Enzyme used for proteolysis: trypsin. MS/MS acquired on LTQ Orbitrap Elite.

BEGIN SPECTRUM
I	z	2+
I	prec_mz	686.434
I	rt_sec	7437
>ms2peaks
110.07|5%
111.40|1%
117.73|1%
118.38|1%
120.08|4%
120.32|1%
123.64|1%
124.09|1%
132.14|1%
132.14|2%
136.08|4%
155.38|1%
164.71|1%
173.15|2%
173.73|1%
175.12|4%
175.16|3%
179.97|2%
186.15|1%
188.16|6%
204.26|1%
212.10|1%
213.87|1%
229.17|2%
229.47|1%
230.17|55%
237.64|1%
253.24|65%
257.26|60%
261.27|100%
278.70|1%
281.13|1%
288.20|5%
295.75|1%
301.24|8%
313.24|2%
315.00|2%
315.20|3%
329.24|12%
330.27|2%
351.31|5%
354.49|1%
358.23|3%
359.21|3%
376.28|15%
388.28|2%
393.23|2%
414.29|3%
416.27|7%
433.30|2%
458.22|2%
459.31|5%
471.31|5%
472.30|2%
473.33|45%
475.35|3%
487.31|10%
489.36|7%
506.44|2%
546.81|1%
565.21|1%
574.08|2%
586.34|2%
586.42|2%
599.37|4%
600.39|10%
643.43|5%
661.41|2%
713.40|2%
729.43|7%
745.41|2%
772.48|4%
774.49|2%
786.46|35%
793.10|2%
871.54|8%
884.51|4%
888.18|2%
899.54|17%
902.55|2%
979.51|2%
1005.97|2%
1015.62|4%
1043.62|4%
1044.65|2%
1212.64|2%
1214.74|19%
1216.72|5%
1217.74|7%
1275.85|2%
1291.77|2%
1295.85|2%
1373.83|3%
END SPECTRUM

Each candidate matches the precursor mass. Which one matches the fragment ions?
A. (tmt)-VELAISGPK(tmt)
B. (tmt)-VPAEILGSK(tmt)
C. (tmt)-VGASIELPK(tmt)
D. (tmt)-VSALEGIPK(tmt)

D, i.e. (tmt)-VSALEGIPK(tmt). A count of matched b and y ions gives 5 for A, 3 for B, 8 for C and 13 for D.

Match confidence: 99%
Annotation: 230.17 is whole tag, 473.33 is y2, 786.46 is b6, 899.54 is b7, 376.28 is y1, 329.24 is b1, 487.31 is b3, 600.39 is b4, 871.54 is a7, 301.24 is a1, 729.43 is b5, 416.27 is b2, 643.43 is y4, 459.31 is a3, 772.48 is y5, 1043.62 is y8, 586.42 is y3, 388.28 is a2